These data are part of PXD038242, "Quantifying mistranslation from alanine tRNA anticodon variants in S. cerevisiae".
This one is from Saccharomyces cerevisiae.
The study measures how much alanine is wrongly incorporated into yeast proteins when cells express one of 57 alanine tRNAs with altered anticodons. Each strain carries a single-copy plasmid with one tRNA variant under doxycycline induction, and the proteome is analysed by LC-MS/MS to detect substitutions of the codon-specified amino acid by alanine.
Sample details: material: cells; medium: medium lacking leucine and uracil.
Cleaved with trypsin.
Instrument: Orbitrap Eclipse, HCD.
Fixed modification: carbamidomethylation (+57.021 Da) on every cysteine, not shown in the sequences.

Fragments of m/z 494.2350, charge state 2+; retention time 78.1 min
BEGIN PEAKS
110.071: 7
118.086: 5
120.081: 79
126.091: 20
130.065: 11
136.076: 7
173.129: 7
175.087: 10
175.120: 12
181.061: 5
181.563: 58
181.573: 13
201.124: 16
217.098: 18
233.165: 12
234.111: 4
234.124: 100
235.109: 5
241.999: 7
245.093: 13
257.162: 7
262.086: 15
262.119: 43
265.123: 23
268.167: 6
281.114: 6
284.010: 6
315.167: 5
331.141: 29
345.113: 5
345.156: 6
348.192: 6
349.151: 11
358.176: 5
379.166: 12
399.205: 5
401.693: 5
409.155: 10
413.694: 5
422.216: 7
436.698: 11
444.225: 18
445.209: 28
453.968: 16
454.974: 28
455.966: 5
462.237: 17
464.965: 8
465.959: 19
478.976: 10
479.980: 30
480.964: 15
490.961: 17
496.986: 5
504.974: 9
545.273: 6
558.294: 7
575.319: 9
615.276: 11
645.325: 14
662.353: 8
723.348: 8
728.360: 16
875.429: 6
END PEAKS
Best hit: NFSLFNM[Oxidation]V, secure
Mods: oxidation on M7
Chemical formula: C45H66N10O13S
Error: +2.3 ppm
Bond coverage: 6 of 7
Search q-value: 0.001
Taxon: Saccharomyces cerevisiae
Observed mass: 986.455 Da
Order not fixed by the main ion series: N1-F2
Labelled peaks: y1 (118.086); y2 (265.123); y3 (379.166); b2 (262.119); b3 (349.151); b4 (462.237); b6 (723.348); y2-CH4SO (201.124); y3-CH4SO (315.167); y5-CH4SO (575.319); y6-CH4SO (662.353); b2-NH3 (245.093); b3-H2O (331.141); b4-H2O (444.225); b4-NH3 (445.209); a2 (234.124); int(FS-H2O) (217.098); int(FS) (235.109); int(NM[Oxidation]) (262.086); int(FSL) (348.192); int(FNM[Oxidation]) (409.155); imm(F) (120.081)